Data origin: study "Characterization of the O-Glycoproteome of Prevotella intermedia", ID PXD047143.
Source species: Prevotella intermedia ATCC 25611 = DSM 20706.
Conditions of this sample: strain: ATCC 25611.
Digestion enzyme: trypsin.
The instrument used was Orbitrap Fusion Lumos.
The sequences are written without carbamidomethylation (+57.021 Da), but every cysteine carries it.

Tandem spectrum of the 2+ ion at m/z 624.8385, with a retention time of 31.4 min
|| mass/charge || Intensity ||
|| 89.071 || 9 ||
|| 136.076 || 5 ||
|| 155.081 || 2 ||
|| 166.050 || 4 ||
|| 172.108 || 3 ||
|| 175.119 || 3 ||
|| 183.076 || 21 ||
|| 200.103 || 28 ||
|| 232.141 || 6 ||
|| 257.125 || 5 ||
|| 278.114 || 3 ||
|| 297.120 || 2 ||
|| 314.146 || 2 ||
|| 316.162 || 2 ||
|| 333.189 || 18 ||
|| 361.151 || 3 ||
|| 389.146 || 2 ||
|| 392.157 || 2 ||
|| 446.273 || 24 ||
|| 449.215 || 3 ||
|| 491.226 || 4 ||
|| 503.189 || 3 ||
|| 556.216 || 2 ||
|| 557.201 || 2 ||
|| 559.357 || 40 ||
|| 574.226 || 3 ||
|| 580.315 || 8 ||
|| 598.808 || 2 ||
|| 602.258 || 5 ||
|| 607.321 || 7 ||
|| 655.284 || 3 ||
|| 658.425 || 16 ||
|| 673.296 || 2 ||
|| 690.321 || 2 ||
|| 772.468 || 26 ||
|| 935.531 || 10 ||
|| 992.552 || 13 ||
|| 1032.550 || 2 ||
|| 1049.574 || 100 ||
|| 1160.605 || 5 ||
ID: AQGGYNVIITGR, almost certain
Elemental formula: C54H89N17O17; Calculated mass: 1247.6622 Da; Precursor error: +0.2 ppm; Share of listed intensity explained: 87%; Bond coverage: 10 of 11; Precursor neutral mass: 1247.662 Da; Residues whose order the peaks leave open: A1-Q2
Peak identities: 1049.57 y10 | 559.36 y5 | 200.10 b2 | 772.47 y7 | 446.27 y4 | 183.08 b2-NH3 | 333.19 y3 | 658.43 y6 | 992.55 y9 | 935.53 y8 | 580.32 y11-H2O++ | 232.14 y2 | 257.13 b3 | 1160.61 y11-NH3 | 136.08 imm. Y | 278.11 internal YN | 172.11 a2 | 175.12 y1 | 574.23 b6-NH3 | 1032.55 y10-NH3 | 297.12 b4-NH3 | 314.15 b4 | 690.32 b7 | 673.30 b7-NH3 | 316.16 y3-NH3 | 392.16 internal GGYN